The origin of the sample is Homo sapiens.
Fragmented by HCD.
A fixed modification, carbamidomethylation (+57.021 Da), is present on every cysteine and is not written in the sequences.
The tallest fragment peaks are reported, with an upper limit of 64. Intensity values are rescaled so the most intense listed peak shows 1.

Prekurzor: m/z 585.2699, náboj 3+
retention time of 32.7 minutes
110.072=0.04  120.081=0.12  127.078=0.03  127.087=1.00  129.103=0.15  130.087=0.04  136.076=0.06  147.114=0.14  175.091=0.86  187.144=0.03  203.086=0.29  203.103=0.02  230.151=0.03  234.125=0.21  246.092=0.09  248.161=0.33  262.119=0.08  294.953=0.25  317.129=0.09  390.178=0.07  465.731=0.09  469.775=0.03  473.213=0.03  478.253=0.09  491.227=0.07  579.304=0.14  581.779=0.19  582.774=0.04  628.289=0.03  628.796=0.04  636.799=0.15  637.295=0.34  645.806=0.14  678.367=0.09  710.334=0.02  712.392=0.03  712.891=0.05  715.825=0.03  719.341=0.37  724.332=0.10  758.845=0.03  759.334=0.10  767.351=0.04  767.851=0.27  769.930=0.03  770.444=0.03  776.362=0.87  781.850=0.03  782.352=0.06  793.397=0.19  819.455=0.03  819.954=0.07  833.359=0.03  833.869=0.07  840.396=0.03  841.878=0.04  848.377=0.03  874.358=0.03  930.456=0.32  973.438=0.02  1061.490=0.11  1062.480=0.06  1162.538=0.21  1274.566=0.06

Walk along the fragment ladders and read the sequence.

The neutral mass of the precursor (m/z 585.2699, 3+) is 1752.788 Da.

y series read C-terminus first; origin at water plus a proton (19.018):
y1 147.114: +128.096 = K
y2 248.161: +101.047 = T
y4 478.253: +230.092 = a gap, perhaps E + T, or M + V
y5 579.304: +101.051 = T
y6 678.367: +99.063 = V
y7 793.397: +115.030 = tentatively D
y8 930.456: +137.059 = H
y9 1061.490: +131.034 = M
y10 1162.538: +101.048 = T
Whole peptide (MH+) minus the last y ion: 591.26 = a gap, left open

b ladder, read from the N-terminal end, beginning with a proton (1.007):
b2 203.086: +202.079 = a gap, perhaps A + M, or D + S, or T + T
b3 317.129: +114.043 = N

Between the cleavages of b 317.129 and y 1162.538, by the precursor mass: 275.14 = a gap, perhaps F + Q, or K + M(+15.99)

So far the sequence reads {202.079}N{275.14}TMH{115.030}VT{230.092}TK, with masses in place of the unread parts.

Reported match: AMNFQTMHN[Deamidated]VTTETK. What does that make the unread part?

AM weighs 202.078, for the gap of 202.079.
FQ weighs 275.127, for the gap of 275.14.
N[Deamidated] weighs 115.027, for the gap of 115.030.
TE weighs 230.090, for the gap of 230.092.
Peptide mass: 1752.781 Da (calculated).

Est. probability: 0.99
Ion assignments: 147.114 y1 | 248.161 y2 | 478.253 y4 | 579.304 y5 | 678.367 y6 | 793.397 y7 | 930.456 y8 | 465.731 y8++ | 1061.490 y9 | 1162.538 y10 | 581.779 y10++ | 645.806 y11++ | 719.341 y12++ | 776.362 y13++ | 841.878 y14++ | 203.086 b2 | 317.129 b3 | 129.103 y1-H2O | 130.087 y1-NH3 | 230.151 y2-H2O | 636.799 y11-H2O++ | 637.295 y11-NH3++ | 710.334 y12-H2O++ | 767.351 y13-H2O++ | 767.851 y13-NH3++ | 175.091 a2 | 203.103 TT internal | 234.125 NF-CO internal | 246.092 MN internal | 262.119 NF internal | 390.178 NFQ internal | 491.227 NFQT internal | 110.072 imm H | 120.081 imm F